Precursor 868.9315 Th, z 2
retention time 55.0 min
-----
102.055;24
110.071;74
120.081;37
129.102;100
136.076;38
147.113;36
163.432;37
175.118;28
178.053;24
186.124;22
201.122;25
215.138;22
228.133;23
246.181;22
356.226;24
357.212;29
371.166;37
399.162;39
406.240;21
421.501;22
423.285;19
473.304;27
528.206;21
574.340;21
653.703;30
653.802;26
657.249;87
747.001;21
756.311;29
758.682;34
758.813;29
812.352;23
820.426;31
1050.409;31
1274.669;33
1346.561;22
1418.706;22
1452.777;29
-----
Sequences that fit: {"SSSHEEVM(ox)FLTVQVK": 0.99}
Theoretical neutral mass: 1735.8451 Da
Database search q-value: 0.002
Measured neutral mass: 1735.848 Da
Order taken from the database: S1-H4, M8-F9, L10-T11, V12-Q13
Labelled peaks: [(102.055, "Imm-E"), (110.071, "Imm-H"), (120.081, "Imm-F"), (129.102, "y1-H2O"), (147.113, "y1"), (246.181, "y2"), (356.226, "y3-H2O"), (357.212, "y3-NH3"), (371.166, "a4"), (399.162, "b4"), (473.304, "y4"), (528.206, "b5"), (657.249, "b6"), (756.311, "b7"), (1050.409, "b9")]

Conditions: The sample derives from Sus scrofa domesticus. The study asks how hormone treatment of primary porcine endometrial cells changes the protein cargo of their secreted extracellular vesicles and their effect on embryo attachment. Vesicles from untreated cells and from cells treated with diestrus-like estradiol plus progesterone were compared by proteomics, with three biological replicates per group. Sample details: strain: primary endometrial cells; material: extracellular vesicles from cell culture medium; medium: DMEM without fetal bovine serum. Protein digestion was performed with trypsin. Spectra from Q Exactive.